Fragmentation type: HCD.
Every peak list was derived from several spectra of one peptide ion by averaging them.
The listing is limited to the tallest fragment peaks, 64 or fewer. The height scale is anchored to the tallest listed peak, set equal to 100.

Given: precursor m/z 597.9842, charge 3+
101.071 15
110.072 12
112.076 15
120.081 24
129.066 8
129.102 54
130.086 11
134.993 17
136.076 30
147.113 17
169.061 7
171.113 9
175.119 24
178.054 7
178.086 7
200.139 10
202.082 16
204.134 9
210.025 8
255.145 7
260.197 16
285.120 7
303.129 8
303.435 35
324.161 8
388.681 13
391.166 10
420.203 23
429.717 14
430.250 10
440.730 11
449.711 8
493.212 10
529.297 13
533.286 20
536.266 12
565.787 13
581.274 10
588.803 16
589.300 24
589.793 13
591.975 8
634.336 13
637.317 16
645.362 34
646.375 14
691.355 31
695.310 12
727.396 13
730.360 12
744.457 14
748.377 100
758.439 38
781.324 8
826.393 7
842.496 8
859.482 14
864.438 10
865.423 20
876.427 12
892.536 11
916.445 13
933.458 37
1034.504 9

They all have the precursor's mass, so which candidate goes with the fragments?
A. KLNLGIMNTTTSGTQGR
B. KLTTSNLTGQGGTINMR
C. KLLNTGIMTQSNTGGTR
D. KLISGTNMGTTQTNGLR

B: KLTTSNLTGQGGTINMR.

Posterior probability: 0.99
Assignments: y1 = 175.119; y3 = 420.203; y4 = 533.286; y5 = 634.336; y6 = 691.355; y7 = 748.377; y8 = 876.427; y9 = 933.458; y10 = 1034.504; b6 = 645.362; b7 = 758.439; b8 = 859.482; b8^2+ = 430.250; y7-H2O = 730.360; y8-H2O^2+ = 429.717; y11-NH3^2+ = 565.787; p-H2O^3+ = 591.975; int. SN = 202.082; int. TSN-H2O = 285.120; int. TSN = 303.129; imm(Q) = 101.071; b6 M+1 = 646.375